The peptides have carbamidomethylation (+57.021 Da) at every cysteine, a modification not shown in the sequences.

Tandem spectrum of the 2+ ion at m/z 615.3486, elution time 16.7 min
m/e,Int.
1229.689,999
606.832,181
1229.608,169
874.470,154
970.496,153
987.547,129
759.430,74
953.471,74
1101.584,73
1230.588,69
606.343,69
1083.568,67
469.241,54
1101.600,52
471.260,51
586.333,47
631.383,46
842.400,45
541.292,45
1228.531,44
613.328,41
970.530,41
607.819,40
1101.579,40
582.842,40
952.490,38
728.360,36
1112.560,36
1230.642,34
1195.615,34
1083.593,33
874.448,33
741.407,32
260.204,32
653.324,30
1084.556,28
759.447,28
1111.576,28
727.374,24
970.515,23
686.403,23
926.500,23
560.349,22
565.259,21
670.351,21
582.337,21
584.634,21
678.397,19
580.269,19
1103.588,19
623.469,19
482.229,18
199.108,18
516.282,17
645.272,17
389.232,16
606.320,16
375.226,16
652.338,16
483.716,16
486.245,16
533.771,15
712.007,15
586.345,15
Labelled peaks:
* 375.226 = y3
* 471.260 = b4
* 533.771 = b10-NH3^2
* 560.349 = y5
* 606.343 = parent-H2O^2
* 606.832 = parent-NH3^2
* 631.383 = y6
* 652.338 = b6-H2O
* 653.324 = b6-NH3
* 670.351 = b6
* 727.374 = b7
* 759.430 = y7
* 874.470 = y8
* 952.490 = b9-H2O
* 953.471 = b9-NH3
* 970.496 = b9
* 970.515 = y9-NH3
* 987.547 = y9
* 1083.568 = b10
* 1084.556 = y10-NH3
* 1101.584 = y10
* 1229.689 = parent
First choice: KNLDQAGKDIK [secure, 99%]
PTMs: none; Chemical formula: C52H92N16O18; Explained intensity: 62%; Bonds covered: 10 of 10; Measured neutral mass: 1228.683 Da

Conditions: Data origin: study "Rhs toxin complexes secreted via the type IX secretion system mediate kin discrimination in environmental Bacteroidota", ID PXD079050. The sample was obtained from Chryseobacterium nematophagum. Proteolysis: trypsin. The measurements were made on timsTOF HT.